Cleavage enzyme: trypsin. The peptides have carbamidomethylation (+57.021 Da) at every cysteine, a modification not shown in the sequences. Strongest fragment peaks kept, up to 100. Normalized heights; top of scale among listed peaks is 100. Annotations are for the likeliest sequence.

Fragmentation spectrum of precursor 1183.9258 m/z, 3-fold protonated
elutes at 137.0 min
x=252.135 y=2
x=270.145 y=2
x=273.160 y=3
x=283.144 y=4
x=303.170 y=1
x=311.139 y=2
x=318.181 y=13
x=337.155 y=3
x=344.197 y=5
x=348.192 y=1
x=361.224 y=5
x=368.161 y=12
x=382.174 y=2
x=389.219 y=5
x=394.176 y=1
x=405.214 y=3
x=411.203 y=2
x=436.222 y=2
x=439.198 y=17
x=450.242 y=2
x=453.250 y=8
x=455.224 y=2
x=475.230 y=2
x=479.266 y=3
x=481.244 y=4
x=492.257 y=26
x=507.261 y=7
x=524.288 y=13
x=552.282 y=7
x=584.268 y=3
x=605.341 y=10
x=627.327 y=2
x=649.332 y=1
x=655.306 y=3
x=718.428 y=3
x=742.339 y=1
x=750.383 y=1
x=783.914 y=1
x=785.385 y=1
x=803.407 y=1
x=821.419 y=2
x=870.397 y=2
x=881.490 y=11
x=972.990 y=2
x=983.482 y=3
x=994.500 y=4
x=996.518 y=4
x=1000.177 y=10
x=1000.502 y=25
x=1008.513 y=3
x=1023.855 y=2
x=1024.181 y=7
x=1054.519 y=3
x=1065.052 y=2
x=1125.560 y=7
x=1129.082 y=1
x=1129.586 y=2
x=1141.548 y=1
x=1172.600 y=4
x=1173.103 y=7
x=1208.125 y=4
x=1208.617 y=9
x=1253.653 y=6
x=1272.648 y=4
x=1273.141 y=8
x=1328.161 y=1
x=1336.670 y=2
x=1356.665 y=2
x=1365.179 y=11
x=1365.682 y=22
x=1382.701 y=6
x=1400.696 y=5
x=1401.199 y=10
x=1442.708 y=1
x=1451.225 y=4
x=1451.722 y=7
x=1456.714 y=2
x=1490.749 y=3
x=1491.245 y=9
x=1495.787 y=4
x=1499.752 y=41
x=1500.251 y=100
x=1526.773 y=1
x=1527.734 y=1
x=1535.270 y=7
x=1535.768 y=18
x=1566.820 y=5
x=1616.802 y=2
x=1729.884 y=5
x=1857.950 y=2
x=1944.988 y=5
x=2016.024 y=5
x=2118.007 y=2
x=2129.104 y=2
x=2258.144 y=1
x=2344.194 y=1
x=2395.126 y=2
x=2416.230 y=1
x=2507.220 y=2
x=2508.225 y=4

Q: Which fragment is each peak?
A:
492.26 y4
605.34 y5 +L
303.17 y5++
718.43 y6 +I
881.49 y7 +Y
996.52 y8 +D
1125.56 y9 +E
1253.65 y10 +K
627.33 y10++
1382.70 y11 +E
1495.79 y12 +L
1566.82 y13 +A
783.91 y13++
1729.88 y14 +Y
1857.95 y15 +Q
1944.99 y16 +S
972.99 y16++
2016.02 y17 +A
1008.51 y17++
2129.10 y18 +L
1065.05 y18++
1129.08 y19++ +Q
2344.19 y20 +S
1172.60 y20++
1208.13 y21++ +A
1272.65 y22++ +E
1336.67 y23++ +Q
1365.18 y24++ +G
1400.70 y25++ +A
1451.23 y26++ +T
1499.75 y27++ +P
1535.27 y28++ +A
1616.80 y29++ +Y
318.18 b3 +LGF
481.24 b4 +Y
552.28 b5 +A
649.33 b6 +P
750.38 b7 +T
821.42 b8 +A
475.23 y4-NH3
1365.68 y11-NH3
1328.16 y23-NH3++
1356.67 y24-NH3++
1442.71 y26-NH3++
1490.75 y27-H2O++
1491.25 y27-NH3++
1526.77 y28-NH3++
803.41 b8-H2O
453.25 a4
524.29 a5
252.14 APT-H2O internal
270.15 APT internal
283.14 FY-CO internal
311.14 FY internal
348.19 YAL internal
368.16 GFY internal
382.17 FYA internal
439.20 GFYA internal
455.22 PTAGQ internal
584.27 PTAGQE internal
1129.59 y19++ M+1
1173.10 y20++ M+1
1208.62 y21++ M+1
1273.14 y22++ M+1
1401.20 y25++ M+1
1451.72 y26++ M+1
1500.25 y27++ M+1
1535.77 y28++ M+1

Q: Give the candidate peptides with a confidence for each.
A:
1. LGFYAPTAGQEASQLASQYALEKEDYILPGYR [almost certain]

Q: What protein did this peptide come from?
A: Pyruvate dehydrogenase E1 component subunit alpha (pdhA, P60089), residues 74 to 105.

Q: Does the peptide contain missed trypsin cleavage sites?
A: Total missed: 1 (after K23).

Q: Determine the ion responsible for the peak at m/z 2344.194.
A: The peak at m/z 2344.194 belongs to y20, i.e. the last 20 residues (SQLASQYALEKEDYILPGYR), charge 1+.

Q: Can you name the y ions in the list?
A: y4, y5, y6, y7, y8, y9, y10, y11, y12, y13, y14, y15, y16, y17, y18, y19, y20, y21, y22, y23, y24, y25, y26, y27, y28 and y29.